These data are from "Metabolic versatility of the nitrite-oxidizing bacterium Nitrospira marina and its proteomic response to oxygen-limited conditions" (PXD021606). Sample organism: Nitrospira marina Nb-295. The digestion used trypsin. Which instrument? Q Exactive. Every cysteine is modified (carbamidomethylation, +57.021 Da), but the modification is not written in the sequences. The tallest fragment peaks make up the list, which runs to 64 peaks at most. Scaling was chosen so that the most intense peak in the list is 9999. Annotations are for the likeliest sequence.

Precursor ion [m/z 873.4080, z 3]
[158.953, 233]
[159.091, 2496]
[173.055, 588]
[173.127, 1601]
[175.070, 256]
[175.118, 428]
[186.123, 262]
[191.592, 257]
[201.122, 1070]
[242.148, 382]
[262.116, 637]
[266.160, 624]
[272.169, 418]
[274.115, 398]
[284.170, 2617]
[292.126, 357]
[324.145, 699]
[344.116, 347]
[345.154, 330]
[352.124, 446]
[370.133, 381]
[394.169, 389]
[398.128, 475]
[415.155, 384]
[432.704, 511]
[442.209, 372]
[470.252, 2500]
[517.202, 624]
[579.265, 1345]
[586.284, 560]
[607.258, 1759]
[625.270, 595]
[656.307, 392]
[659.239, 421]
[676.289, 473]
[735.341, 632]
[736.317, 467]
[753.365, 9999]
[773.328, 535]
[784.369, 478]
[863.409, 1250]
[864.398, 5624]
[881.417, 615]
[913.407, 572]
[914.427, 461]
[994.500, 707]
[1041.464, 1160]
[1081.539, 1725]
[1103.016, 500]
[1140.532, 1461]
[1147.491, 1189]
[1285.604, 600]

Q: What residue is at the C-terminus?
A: It is lysine (K).

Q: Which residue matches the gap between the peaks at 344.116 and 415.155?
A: Gap 71.039: alanine (A), residue mass 71.037.

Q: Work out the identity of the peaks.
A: y2 +HK at 284.170, y3 +W at 470.252, y5 +AD at 656.307, y6 +P at 753.365, y7 +Q at 881.417, y8 +I at 994.500, y9 +S at 1081.539, y11 +GF at 1285.604, b2 +GD at 173.055, b4 +GN at 344.116, b5 +A at 415.155, b11 at 1147.491, y2-H2O at 266.160, y6-H2O at 735.341, y7-H2O at 863.409, y7-NH3 at 864.398, y7-NH3²⁺ at 432.704, b5-NH3 at 398.128, b7-NH3 at 659.239, internal-SI-CO at 173.127, internal-SI at 201.122, internal-IQ at 242.148, internal-FN at 262.116, internal-GFS-H2O at 274.115, internal-GFS at 292.126, internal-WH at 324.145, internal-PADWH at 607.258, imm W at 159.091

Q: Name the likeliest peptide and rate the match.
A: GDGNAFNLKDDWGFSIQPADWHK [near certain]